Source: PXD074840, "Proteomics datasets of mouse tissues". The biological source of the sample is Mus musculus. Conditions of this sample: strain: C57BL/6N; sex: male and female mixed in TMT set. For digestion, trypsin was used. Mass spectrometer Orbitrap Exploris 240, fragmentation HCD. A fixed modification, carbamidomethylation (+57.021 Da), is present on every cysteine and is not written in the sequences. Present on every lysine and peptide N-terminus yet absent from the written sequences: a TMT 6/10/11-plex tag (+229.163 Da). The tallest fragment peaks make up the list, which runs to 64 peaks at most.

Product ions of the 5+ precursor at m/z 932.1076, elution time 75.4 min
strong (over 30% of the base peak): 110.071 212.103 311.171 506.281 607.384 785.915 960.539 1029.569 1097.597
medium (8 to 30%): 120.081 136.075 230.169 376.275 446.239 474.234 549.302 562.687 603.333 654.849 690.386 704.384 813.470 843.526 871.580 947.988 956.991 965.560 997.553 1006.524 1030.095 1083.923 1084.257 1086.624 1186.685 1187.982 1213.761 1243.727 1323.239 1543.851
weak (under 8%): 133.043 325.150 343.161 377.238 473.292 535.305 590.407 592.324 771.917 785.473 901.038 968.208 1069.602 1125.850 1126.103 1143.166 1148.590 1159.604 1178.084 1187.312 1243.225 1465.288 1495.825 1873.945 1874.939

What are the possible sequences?
FEPPLFHPNVYPSGTVCLSILEEDKDWRPAITIK [0.99]

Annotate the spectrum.
607.384 (y8++); 110.071 (immonium H); 960.539 (b6); 1029.569 (y23+++); 212.103 (internal PN); 311.171 (internal PNV); 1097.597 (b7); 506.281 (b2); 785.915 (b11++); 813.470 (b5); 1084.257 (y24+++ M+1); 654.849 (b9++); 704.384 (b10++); 1186.685 (y16++); 120.081 (immonium F); 871.580 (y6); 1086.624 (y14++); 549.302 (b7++); 843.526 (y10++); 1323.239 (y18++); 1543.851 (y23++); 230.169 (cleaved tag); 947.988 (b15-H2O++); 1213.761 (y8); 1083.923 (y24+++); 562.687 (y10+++); 1243.727 (y17++ M+1); 376.275 (y1); 965.560 (y12++); 474.234 (internal PNVY); 603.333 (b3); 1006.524 (b16++); 956.991 (b15++); 136.075 (immonium Y); 133.043 (immonium C(cam)); 1069.602 (a7); 1143.166 (y15++); 785.473 (a5); 901.038 (y11++); 590.407 (y3); 1187.312 (y27+++); 1178.084 (b19-NH3++); 1243.225 (y17++); 377.238 (b1); 473.292 (internal DK); 592.324 (internal PPLFH); 968.208 (y21+++); 1148.590 (b26+++); 343.161 (internal PSGT)

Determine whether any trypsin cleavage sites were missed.
1 in total, after K25.